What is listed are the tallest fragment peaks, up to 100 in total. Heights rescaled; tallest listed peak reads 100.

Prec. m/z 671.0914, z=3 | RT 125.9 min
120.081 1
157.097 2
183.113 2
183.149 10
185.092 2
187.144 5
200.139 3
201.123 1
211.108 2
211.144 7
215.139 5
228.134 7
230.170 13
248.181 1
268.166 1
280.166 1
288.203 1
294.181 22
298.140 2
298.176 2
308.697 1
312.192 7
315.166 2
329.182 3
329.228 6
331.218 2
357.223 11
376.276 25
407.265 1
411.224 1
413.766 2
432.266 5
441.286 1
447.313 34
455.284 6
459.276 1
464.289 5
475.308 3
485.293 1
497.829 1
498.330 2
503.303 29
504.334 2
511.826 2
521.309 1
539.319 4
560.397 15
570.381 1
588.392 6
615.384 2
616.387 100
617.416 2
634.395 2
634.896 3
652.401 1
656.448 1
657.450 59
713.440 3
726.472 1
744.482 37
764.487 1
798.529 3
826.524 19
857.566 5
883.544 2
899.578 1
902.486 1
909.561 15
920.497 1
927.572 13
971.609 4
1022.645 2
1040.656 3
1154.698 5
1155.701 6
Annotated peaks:
ion	m/z
y1 +K[+229.1629]	376.276
y2 +A	447.313
y3 +L	560.397
y4 +P	657.450
y4++	329.228
y5 +S	744.482
y6 +I	857.566
y7 +N	971.609
b1 +[+229.1629]-T	331.218
b2 +T	432.266
b3 +A	503.303
b4 +L	616.387
b5 +P	713.440
b6 +L	826.524
b7 +T	927.572
b8 +L	1040.656
b9 +N	1154.698
y5-H2O	726.472
b3-H2O	485.293
b7-H2O	909.561
b8-H2O	1022.645
a3	475.308
a4	588.392
a6	798.529
a7	899.578
int SP-CO	157.097
int IS-H2O	183.113
int LP-CO	183.149
int SP	185.092
int LT-CO	187.144
int LN-CO	200.139
int IS	201.123
int LP	211.144
int LT	215.139
int LN	228.134
int ISP-H2O	280.166
int PLT-H2O	294.181
int ISP	298.176
int PLT	312.192
int NIS	315.166
int TLN	329.182
int PLTLN	539.319
int PLTLNI	652.401
intact tag	230.170
b9 iso1	1155.701
Peptide: [+229.1629]-TTALPLTLNISPLAK[+229.1629]
Estimated confidence: confident
Modifications: a TMT 6/10/11-plex tag on the N-terminus and a TMT 6/10/11-plex tag on K15 | Calculated mass: 2010.2495 Da | Intensity explained: 89% | Bonds covered: 14 of 14 | Protein match: Secretory 24CD, isoform C (Sec24CD, M9PC99) | Residues: 490-504 | Species: Drosophila melanogaster | Observed mass: 2010.252 Da | Stretches of unproven order: none

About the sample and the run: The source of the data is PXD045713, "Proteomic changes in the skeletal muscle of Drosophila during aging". Sample from Drosophila melanogaster. The sample: run type: fraction series; strain: w1118; material: thorax (skeletal muscle), male; mixed conditions: age 1 week and 8 weeks; fraction: 15. The peptides result from digestion with trypsin. Which instrument and fragmentation? Orbitrap Fusion and HCD.